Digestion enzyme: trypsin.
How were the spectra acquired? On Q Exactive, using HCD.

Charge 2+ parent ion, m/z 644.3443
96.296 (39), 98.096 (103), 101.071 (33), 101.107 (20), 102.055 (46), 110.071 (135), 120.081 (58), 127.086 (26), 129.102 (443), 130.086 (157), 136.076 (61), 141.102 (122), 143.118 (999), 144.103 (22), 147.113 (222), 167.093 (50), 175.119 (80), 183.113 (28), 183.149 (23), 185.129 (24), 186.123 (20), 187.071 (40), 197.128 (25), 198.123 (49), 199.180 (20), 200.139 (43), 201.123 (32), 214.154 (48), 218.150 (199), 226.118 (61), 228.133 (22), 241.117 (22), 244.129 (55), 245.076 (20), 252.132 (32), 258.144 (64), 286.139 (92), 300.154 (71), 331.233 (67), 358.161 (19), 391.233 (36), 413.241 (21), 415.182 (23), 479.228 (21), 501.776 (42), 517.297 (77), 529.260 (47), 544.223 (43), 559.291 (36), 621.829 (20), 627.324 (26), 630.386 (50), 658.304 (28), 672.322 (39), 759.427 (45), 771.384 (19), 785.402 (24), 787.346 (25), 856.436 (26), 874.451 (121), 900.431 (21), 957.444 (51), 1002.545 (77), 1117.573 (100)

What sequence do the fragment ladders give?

The precursor at m/z 644.3443 with charge 2+ has a neutral mass of 1286.674 Da.

Take water plus a proton (19.018) as the start and read the y series from the C-terminus:
y1 147.113: +128.095 = K
y2 218.150: +71.037 = A
y3 331.233: +113.083 = L/I
y(n) 517.297: +186.064 = a gap consistent with W, or A + D, or E + G
y(n) 630.386: +113.089 = L/I
y(n) 759.427: +129.041 = E
y(n) 874.451: +115.024 = D
y(n) 1002.545: +128.094 = K
y(n) 1117.573: +115.028 = D
Delta (MH+ - last y): 170.11 = L/I with the terminal +57.02

With a proton (1.007) as the starting point, the b ladder from the N-terminus reads:
b2 286.139: +285.132 = a gap consistent with E + R, or V + W
b4 529.260: +243.121 = a gap consistent with D + K, or R + S
b5 658.304: +129.044 = E
b6 771.384: +113.080 = L/I
b(n) 957.444: +186.060 = a gap consistent with W, or A + D, or E + G
From the last b ion to the whole peptide (MH+, less water): 312.23 = unidentified residues

Combined: (+57.02)-LDKDEL[186.060]LAK. These steps give only the mass of each gap. Read L as L or I.

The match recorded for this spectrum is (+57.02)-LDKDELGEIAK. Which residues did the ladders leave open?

The gap of 186.060 is GE, calculated 186.064.
The whole peptide comes to 1286.672 Da, against 1286.674 measured.

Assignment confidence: 0.90
Labelled peaks: 147.113 -> y1 | 218.150 -> y2 | 331.233 -> y3 | 517.297 -> y5 | 630.386 -> y6 | 759.427 -> y7 | 874.451 -> y8 | 1002.545 -> y9 | 501.776 -> y9++ | 1117.573 -> y10 | 559.291 -> y10++ | 286.139 -> b2 | 529.260 -> b4 | 658.304 -> b5 | 771.384 -> b6 | 957.444 -> b8 | 479.228 -> b8++ | 129.102 -> y1-H2O | 130.086 -> y1-NH3 | 200.139 -> y2-H2O | 201.123 -> y2-NH3 | 856.436 -> y8-H2O | 143.118 -> a1 | 258.144 -> a2 | 185.129 -> internal-IA | 187.071 -> internal-GE | 244.129 -> internal-DK | 245.076 -> internal-DE | 300.154 -> internal-ELG | 358.161 -> internal-DEL | 413.241 -> internal-LGEI | 415.182 -> internal-DELG | 101.107 -> imm. K | 102.055 -> imm. E